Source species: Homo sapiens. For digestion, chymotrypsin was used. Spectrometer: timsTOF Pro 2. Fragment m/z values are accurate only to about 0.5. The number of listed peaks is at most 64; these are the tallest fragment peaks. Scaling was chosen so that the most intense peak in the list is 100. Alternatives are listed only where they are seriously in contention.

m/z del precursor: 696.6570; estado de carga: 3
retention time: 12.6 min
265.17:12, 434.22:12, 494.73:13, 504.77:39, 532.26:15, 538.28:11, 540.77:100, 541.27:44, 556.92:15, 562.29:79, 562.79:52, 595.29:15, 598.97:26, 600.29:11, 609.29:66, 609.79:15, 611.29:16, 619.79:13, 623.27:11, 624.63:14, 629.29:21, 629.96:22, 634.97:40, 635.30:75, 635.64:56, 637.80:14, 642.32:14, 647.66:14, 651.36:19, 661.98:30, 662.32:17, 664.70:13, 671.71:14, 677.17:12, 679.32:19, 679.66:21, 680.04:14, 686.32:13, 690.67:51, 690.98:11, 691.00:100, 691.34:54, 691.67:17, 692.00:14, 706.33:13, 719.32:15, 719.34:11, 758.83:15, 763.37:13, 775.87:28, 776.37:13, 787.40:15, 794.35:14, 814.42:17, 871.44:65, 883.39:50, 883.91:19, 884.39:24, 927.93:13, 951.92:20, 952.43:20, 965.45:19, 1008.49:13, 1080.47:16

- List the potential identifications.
  GKHNERQDDHGYISREF (confidence 0.99)

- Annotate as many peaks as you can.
  538.28,y4
651.36,y5
814.42,y6
871.44,y7
1008.49,y8
504.77,y8++
562.29,y9++
619.79,y10++
883.39,y14++
951.92,y15++
635.30,y15+++
965.45,b8
1080.47,b9
540.77,b9++
609.29,b10++
637.80,b11++
719.32,b12++
775.87,b13++
434.22,y3-NH3
691.00,precursor-H2O+++

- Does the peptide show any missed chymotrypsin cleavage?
  Missed cleavage count: 1; located after Y12.

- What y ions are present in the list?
  y4, y5, y6, y7, y8, y9, y10, y14 and y15.

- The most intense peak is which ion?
  The ion at m/z 691.00 is precursor-H2O+++, corresponding to the whole peptide after loss of water.

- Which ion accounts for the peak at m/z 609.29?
  Peak m/z 609.29 -> b10++: the first 10 residues (GKHNERQDDH), charge 2+.